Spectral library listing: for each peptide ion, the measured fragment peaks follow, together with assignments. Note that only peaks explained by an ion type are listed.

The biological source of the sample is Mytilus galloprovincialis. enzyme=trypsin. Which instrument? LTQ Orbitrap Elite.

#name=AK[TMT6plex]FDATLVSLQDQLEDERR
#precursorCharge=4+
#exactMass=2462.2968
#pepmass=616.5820
m/e,int,assignment
112.087,808,imm R-NH3
120.081,9814,imm F
159.076,1306,internal-DA-CO
173.128,1659,internal-SL-CO
175.119,4143,y1
187.071,778,internal-DA
187.107,692,internal-VS
187.144,2708,internal-TL-CO
201.123,2336,internal-SL
215.139,941,internal-TL
230.170,7026,cleaved tag
244.093,1147,internal-QD
263.103,3062,internal-FD
331.220,1487,y2
372.152,733,internal-QDQ
429.302,10000,b2
443.234,1327,y3-NH3
444.208,715,internal-SLQD
460.263,1943,y3
473.239,873,y7++
548.375,1256,a3
558.263,1124,y4-NH3
576.370,1155,b3
620.360,2408,internal-K[TMT6plex]FD
687.303,1698,y5-NH3
691.398,9385,b4
704.328,850,y5
734.438,790,a5
762.431,2852,b5
800.386,1237,y6-NH3
835.486,1170,a6
845.475,2747,b6-H2O
863.479,3440,b6
928.449,1783,y7-NH3
945.466,882,y7
976.569,692,b7
1043.477,4316,y8-NH3
1170.544,886,y9-H2O
1171.527,2507,y9-NH3
1371.658,2144,y11-NH3
Assignment confidence: 99%

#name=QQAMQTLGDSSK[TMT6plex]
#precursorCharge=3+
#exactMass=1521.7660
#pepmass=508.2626
m/e,int,assignment
101.071,1738,a1
230.170,10000,cleaved tag
240.098,2402,b2-NH3
310.151,1545,b3-H2O
311.134,3518,b3-NH3
328.162,2218,b3
376.276,3604,y1
441.193,1882,b4-H2O
459.204,3130,b4
463.306,1553,y2
532.324,2151,y3-H2O
550.339,3215,y3
665.362,5366,y4
704.379,2954,y5-H2O
722.387,6982,y5
Assignment confidence: 99%